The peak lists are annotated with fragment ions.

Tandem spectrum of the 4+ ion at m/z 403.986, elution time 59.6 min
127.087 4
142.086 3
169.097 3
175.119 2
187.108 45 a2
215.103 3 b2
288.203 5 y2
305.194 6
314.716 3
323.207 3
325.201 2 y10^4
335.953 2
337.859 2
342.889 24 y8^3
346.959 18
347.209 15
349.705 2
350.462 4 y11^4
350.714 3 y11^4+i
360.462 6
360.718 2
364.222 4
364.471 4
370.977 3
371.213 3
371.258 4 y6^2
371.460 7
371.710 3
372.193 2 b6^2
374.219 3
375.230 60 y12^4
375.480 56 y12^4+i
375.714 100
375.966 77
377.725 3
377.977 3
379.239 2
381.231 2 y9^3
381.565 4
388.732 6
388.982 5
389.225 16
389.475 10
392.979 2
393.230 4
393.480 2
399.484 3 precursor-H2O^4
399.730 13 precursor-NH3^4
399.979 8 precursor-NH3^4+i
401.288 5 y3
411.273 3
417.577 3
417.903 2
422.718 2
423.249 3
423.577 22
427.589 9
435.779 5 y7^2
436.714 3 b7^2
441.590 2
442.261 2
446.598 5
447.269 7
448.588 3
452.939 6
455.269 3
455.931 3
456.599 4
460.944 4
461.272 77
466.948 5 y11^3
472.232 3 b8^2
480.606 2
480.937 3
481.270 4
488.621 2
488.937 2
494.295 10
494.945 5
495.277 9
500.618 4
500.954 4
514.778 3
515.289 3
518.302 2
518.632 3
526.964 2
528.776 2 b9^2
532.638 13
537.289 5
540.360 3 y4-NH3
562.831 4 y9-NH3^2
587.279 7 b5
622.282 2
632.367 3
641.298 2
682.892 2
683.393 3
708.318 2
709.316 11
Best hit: DVTRDREALRLRL (confidence 99%)
Monoisotopic mass: 1611.9169 Da
Bonds covered: 11 of 12
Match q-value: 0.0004
Source protein: RalBP1-associated Eps domain-containing protein 1 (LOC113508968, A0A7E5X5G3)
Taxon: Trichoplusia ni
Measured neutral mass: 1611.915 Da

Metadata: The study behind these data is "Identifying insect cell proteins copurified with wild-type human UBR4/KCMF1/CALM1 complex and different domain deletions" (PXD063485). The sample under study is from Trichoplusia ni. Recorded for this sample: strain: High Five cells; material: purified recombinant human UBR4/KCMF1/CALM1 complex with copurified insect proteins; extract: HisTrap affinity and size-exclusion purification. For digestion, Asp-N was used. Fragmentation by HCD; spectra measured on Orbitrap Exploris 480.